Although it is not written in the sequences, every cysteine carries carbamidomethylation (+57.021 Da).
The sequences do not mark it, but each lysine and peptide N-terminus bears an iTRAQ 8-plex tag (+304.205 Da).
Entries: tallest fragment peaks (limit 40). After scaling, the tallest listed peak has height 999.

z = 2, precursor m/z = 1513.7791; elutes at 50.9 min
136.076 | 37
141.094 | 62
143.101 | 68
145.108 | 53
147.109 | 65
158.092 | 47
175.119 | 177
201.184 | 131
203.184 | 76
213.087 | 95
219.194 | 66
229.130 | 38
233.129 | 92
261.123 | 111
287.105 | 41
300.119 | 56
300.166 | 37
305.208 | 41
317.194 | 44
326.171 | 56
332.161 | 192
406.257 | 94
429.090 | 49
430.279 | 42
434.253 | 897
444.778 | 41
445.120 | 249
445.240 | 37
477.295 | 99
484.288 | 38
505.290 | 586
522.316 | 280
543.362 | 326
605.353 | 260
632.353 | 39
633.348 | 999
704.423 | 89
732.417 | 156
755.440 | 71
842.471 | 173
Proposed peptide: EAQVPYALQTFAIGM[+15.9949]EDSPDLLAAR
Confidence: 90%
Mods: oxidation on M15 | Theoretical neutral mass: 3025.5373 Da | Mass error: +2.1 ppm | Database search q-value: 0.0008 | Precursor neutral mass: 3025.544 Da
Matched peaks: 633.348 b3, 434.253 b1, 505.290 b2, 543.362 y5, 605.353 a3, 332.161 int PYA, 175.119 y1, 842.471 y8, 732.417 b4, 261.123 int PY, 477.295 a2, 213.087 int PD, 406.257 a1, 233.129 int PY-CO, 704.423 a4, 755.440 y7, 326.171 int PDL, 300.119 int DSP, 158.092 y1-NH3, 317.194 y3, 430.279 y4, 305.208 cleaved tag, 229.130 y2-NH3, 445.240 int PYAL, 300.166 y3-NH3, 136.076 immonium Y

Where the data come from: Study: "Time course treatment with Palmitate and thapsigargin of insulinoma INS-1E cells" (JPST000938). Source species: Rattus rattus. Sample conditions: material: INS-1E insulinoma cells; strain: INS-1E. Enzyme used for proteolysis: trypsin. Acquisition details: instrument LTQ Orbitrap Velos, fragmentation HCD.